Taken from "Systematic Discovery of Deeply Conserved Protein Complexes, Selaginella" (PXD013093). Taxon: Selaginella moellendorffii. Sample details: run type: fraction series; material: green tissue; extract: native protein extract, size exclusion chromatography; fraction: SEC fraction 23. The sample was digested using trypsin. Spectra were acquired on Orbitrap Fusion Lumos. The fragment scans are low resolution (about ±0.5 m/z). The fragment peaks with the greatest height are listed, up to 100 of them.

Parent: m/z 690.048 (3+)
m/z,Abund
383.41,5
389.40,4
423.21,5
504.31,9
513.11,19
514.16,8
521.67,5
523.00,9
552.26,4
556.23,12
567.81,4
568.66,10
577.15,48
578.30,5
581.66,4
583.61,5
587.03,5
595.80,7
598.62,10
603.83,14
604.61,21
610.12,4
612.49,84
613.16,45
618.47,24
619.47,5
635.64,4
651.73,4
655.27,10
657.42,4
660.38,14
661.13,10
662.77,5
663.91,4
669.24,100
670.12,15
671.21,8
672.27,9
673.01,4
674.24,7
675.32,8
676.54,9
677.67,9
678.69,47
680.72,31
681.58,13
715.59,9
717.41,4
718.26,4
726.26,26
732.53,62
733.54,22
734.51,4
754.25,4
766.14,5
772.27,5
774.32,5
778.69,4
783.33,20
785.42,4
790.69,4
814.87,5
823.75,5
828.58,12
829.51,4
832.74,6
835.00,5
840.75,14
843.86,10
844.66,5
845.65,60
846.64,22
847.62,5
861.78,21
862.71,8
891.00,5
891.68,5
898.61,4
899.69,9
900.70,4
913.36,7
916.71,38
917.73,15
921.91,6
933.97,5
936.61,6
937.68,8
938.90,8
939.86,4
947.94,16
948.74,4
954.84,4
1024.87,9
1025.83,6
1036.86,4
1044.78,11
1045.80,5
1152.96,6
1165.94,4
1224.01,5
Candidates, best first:
#1 LLRPNGPIYQAINNDTLR - confident
PTMs: none
Monoisotopic mass: 2067.1225 Da
Backbone bonds with an ion: 10 of 17
What each peak is: 383.41 [b3] | 389.40 [y3] | 513.11 [b9^2] | 523.00 [y9^2] | 577.15 [b10^2] | 604.61 [y10^2] | 612.49 [b11^2] | 618.47 [y5] | 619.47 [y5 isotope] | 669.24 [b12^2] | 726.26 [b13^2] | 732.53 [y6] | 733.54 [y6 isotope] | 783.33 [b14^2] | 828.58 [y7-NH3] | 829.51 [y7-NH3 isotope] | 840.75 [b15^2] | 843.86 [y15^2] | 845.65 [y7] | 846.64 [y7 isotope] | 861.78 [b8] | 862.71 [b8 isotope] | 898.61 [y8-H2O] | 916.71 [y8] | 917.73 [y8 isotope] | 938.90 [b17-H2O^2] | 947.94 [b17^2] | 1024.87 [b9] | 1025.83 [b9 isotope] | 1044.78 [y9] | 1045.80 [y9 isotope] | 1152.96 [b10]